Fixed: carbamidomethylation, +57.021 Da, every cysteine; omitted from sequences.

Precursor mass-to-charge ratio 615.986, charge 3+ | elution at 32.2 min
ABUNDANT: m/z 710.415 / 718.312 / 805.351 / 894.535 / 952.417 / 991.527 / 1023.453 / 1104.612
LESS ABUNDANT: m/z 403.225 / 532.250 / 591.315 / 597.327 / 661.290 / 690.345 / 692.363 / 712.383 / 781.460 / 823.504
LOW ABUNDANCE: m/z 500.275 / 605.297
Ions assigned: y5 (532.25); y6 +E (661.29); y7 +G (718.31); y8 +S (805.35); y9 +F (952.42); y10 +A (1023.45); b4 (500.28); b5 +P (597.33); b6 +I (710.42); b7 +I (823.50); b8 +A (894.54)
Call: LKEEPIIAFSGEEGNGR
Match probability: 99%
Alternatives: n/a
Chemical formula: C80H128N22O28
Monoisotopic mass: 1844.9268 Da
Matched intensity: 62%
Bonds covered: 9 of 16
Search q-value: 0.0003
From protein: Splicing factor SF3a60 homolog (ATO, Q9FG01)
Position in protein: 120-136
Residues whose order the peaks leave open: L1-E4, E13-R17

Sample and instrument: The biological material was derived from Arabidopsis thaliana. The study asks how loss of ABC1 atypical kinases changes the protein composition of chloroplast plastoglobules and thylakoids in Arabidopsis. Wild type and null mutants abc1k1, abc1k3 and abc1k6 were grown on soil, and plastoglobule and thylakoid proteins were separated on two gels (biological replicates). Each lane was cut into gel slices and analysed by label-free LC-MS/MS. Sample details: strain: Col-0; time: 2.5 weeks growth; medium: soil, 16 hour photoperiod. Digest: trypsin. The instrument was Q Exactive.